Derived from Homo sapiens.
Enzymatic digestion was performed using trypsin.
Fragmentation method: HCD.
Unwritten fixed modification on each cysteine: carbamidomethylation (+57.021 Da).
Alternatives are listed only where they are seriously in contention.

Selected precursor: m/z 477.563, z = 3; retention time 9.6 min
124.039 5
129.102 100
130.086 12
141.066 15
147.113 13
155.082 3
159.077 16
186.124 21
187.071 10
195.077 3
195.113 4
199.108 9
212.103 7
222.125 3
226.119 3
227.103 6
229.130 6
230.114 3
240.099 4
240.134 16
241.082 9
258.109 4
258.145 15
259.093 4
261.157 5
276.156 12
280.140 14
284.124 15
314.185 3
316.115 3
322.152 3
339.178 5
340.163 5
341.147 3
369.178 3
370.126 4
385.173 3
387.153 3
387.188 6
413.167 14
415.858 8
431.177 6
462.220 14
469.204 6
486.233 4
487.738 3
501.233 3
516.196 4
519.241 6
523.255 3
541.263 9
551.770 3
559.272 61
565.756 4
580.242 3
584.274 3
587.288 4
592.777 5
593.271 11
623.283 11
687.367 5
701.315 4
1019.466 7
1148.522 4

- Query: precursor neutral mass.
  1429.667 Da = 3 × (m/z − 1.00728).

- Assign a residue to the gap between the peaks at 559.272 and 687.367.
  The spacing comes out at 128.095. That corresponds to lysine (K), residue mass 128.095.

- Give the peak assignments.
  147.113 -> y(1) +K, 276.156 -> y(2) +E, 462.220 -> y(4) +GE, 559.272 -> y(5) +P, 280.140 -> y(5)^2, 687.367 -> y(6) +K, 229.130 -> b(2) +[Carbamyl]-GK, 486.233 -> b(4) +QE, 129.102 -> y(1)-H2O, 130.086 -> y(1)-NH3, 258.145 -> y(2)-H2O, 387.188 -> y(3)-H2O, 541.263 -> y(5)-H2O, 592.777 -> y(10)-H2O^2, 593.271 -> y(10)-NH3^2, 212.103 -> b(2)-NH3, 339.178 -> b(3)-H2O, 340.163 -> b(3)-NH3, 469.204 -> b(4)-NH3, 316.115 -> int(GEE), 387.153 -> int(QEE), 516.196 -> int(QEEE)

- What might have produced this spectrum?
  1) [Carbamyl]-GKQEEEKPGEEK | 99%
Likely co-fragmented peptide: GEPENEEKEENK/3 at m/z 477.88, with 187.071 -> b(2), 261.157 -> y(2), 284.124 -> b(3), 413.167 -> b(4), 519.241 -> y(4), 1019.466 -> y(8)